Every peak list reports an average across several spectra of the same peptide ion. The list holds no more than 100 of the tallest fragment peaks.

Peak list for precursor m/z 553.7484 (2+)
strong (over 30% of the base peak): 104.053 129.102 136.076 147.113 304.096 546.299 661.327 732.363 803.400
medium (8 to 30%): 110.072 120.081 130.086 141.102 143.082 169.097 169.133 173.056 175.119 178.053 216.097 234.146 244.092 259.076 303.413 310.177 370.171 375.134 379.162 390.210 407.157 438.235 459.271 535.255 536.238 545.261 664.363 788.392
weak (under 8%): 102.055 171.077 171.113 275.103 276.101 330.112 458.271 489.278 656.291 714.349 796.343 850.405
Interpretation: DGMAADGVSQR (secure, 99%)
Monoisotopic mass: 1105.4822 Da; Share of listed intensity explained: 56%; Bond coverage: 8 of 10; Stretches of unproven order: D1-G2, S9-Q10
Ions assigned: 175.119 = y1, 390.210 = y3, 489.278 = y4, 546.299 = y5, 661.327 = y6, 732.363 = y7, 803.400 = y8, 173.056 = b2, 304.096 = b3, 375.134 = b4, 714.349 = y7-H2O, 276.101 = a3, 143.082 = int(AA), 216.097 = int(SQ), 244.092 = int(ADG), 104.053 = immonium M

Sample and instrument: The biological material was derived from Escherichia coli. The technique used to fragment the peptides was HCD.